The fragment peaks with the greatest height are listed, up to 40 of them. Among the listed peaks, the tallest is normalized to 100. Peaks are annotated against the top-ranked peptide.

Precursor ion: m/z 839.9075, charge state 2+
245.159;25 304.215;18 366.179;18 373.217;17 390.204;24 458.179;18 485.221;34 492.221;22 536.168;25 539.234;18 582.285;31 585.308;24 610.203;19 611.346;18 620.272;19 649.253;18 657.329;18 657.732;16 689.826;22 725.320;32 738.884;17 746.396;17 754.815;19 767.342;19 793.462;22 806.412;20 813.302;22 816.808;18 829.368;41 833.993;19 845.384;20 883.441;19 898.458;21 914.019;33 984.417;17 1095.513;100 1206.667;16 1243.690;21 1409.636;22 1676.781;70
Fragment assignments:
  725.320 y14-NH3 2+
  883.441 y8
  1095.513 y10
  1409.636 y13
Possible sequences:
1. VLGGQEPDTSIAGFC(+57.02)K, 60%
2. other, 40%
Measured neutral mass: 1677.800 Da

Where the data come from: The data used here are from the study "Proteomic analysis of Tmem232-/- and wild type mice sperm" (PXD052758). The sample analysed here came from Mus musculus. Experimental condition: material: sperm from caudal epididymis; time: 8 weeks old; multiplexed genotypes: Tmem232 knockout and wild type. The sample was digested using trypsin. Which instrument? timsTOF Pro. The peak lists were processed by MaxQuant, which moves fragments of known charge to their 1+ m/z.